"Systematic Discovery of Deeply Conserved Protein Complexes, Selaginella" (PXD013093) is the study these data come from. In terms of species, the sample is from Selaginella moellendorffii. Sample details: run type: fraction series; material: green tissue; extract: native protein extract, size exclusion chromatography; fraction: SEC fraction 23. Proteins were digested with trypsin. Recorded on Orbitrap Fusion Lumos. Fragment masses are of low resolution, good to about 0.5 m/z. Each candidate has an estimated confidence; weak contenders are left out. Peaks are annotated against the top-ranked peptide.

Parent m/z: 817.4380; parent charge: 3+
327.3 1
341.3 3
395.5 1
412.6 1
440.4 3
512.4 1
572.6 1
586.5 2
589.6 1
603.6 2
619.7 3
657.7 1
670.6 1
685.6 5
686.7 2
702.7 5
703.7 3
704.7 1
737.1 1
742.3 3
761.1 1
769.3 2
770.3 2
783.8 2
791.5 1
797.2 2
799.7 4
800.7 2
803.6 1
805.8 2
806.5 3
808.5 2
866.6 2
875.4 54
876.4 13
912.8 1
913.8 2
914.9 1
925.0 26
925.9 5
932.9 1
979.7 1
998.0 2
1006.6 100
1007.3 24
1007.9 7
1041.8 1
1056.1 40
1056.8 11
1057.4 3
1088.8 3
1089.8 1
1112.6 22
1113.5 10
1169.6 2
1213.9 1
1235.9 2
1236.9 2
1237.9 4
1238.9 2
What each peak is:
mz,ion
341.3,b3
440.4,b4
603.6,b5
619.7,y10^2
685.6,b6-NH3
686.7,b6-NH3 M+1
702.7,b6
703.7,b6 M+1
769.3,y13^2
875.4,y15^2
1237.9,y10
1238.9,y10 M+1
Likeliest peptide: LNLVYVPDNGKPVELEVYNFK
P(correct): 99%
Other possibilities: none in contention
Mods: none; Theoretical neutral mass: 2449.2893 Da; Mass error: +1.2 ppm; Bond coverage: 6 of 20; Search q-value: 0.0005; Neutral mass: 2449.292 Da; Stretches of unproven order: L1-L3, P7-D8, N9-K11, P12-K21